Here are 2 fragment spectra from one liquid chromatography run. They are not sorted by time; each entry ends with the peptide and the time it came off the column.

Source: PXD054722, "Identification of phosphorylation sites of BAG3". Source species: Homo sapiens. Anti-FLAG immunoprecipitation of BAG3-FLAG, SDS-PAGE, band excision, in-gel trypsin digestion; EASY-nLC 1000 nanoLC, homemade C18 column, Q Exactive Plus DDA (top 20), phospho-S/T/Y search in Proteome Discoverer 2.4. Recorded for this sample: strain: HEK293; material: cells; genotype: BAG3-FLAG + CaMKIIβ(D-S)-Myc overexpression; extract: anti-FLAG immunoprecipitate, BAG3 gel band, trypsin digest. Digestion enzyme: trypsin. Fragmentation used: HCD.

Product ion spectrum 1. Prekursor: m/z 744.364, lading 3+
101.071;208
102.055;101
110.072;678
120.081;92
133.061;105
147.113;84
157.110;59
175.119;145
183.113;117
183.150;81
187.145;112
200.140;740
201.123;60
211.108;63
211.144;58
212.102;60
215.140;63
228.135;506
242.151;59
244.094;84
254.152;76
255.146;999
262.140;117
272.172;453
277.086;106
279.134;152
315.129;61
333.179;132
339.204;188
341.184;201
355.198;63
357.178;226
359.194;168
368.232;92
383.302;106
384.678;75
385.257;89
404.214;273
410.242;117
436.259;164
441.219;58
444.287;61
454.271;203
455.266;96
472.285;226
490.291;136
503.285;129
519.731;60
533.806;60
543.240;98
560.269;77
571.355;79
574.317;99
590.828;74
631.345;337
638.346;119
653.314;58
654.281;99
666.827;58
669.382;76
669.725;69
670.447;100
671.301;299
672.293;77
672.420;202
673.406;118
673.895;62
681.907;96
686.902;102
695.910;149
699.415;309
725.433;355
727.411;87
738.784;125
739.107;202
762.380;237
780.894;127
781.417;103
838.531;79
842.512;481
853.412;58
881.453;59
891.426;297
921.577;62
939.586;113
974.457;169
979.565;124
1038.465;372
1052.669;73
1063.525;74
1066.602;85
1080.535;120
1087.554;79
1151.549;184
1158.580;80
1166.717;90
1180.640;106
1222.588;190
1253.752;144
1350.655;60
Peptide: NLEADQPLQAIM[Oxidation]EMGAVAADK
Certainty: almost certain, 99%
Annotation:
mz,ion
101.071,immonium Q
102.055,immonium E
147.113,y1+
200.140,a2+
211.108,b2-NH3+
228.135,b2+
242.151,int. AVA
262.140,y2+
315.129,int. ADQ
333.179,y3+
339.204,int. QPL
357.178,b3+
404.214,y4+
410.242,int. PLQA
503.285,y5+
519.731,y10++
543.240,b5+
574.317,y6+
631.345,y7+
654.281,b6-NH3+
666.827,y13-H2O++
671.301,b6+
762.380,y8+
780.894,y15++
881.453,b8+
891.426,y9+
1038.465,y10+
1063.525,b10-NH3+
1080.535,b10+
1087.554,y11-CH4SO+
1151.549,y11+
1158.580,y12-CH4SO+
1222.588,y12+
1350.655,y13+
RT: 26.9 min

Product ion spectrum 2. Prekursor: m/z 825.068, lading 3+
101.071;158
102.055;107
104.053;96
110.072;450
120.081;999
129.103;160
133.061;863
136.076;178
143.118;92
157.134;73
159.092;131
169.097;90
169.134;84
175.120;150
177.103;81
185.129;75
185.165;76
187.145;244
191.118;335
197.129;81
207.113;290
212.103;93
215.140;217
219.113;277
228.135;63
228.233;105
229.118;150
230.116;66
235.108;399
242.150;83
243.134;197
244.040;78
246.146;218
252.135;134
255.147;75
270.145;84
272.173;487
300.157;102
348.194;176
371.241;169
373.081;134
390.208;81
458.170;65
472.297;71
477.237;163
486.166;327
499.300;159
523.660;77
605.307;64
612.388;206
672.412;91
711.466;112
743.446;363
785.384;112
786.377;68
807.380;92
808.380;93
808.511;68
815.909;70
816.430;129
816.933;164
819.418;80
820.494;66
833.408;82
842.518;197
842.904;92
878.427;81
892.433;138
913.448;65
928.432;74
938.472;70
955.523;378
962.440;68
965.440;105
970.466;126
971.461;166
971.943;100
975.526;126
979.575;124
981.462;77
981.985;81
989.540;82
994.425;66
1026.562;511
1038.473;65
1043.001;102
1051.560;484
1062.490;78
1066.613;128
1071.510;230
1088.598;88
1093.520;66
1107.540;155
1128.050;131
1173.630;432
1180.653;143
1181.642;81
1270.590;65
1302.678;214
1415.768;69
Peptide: AFLGSDVVDWLYHHVEGFPER
Certainty: highly likely, 90%
Alternative assignments: AFLGSDVVDWLYHHVEGFEPR (less likely, 5%)
Annotation (first sequence):
mz,ion
102.055,immonium E
110.072,immonium H
120.081,immonium F
136.076,immonium Y
159.092,immonium W
175.120,y1+
191.118,a2+
219.113,b2+
477.237,y8-NH3++
605.307,y5+
785.384,y12++
833.408,y7+
842.904,y13++
892.433,y14++
970.466,y8+
1043.001,y17++
1062.490,y18-H2O++
1071.510,y18++
1107.540,y9+
1128.050,y19++
1270.590,y10+
RT: 28.8 min